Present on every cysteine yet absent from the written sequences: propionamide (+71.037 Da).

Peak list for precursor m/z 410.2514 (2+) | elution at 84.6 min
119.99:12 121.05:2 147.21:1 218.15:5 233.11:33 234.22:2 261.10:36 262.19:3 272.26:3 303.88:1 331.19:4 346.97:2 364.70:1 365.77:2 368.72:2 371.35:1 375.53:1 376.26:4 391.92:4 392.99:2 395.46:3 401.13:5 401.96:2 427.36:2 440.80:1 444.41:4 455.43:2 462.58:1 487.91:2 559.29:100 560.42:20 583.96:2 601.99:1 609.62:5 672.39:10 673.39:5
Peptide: FLDLIAK (0.99)
Theoretical neutral mass: 818.4902 Da
Precursor mass error: -2.4 ppm
Intensity explained: 78%
Backbone bonds with an ion: 6 of 6
Measured neutral mass: 818.488 Da
Identified fragments: 559.29 = y5, 261.10 = b2, 233.11 = a2, 560.42 = y5 isotope, 672.39 = y6, 673.39 = b6, 218.15 = y2, 444.41 = y4, 376.26 = b3, 331.19 = y3

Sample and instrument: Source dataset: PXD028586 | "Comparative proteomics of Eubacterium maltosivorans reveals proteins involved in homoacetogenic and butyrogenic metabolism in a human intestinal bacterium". This one is from Eubacterium maltosivorans. Sample conditions: material: cells; time: late exponential phase. The digest was prepared with trypsin. Mass spectrometer: LTQ Orbitrap. Fragmentation method: CID. Fragment tolerance: 0.5 m/z.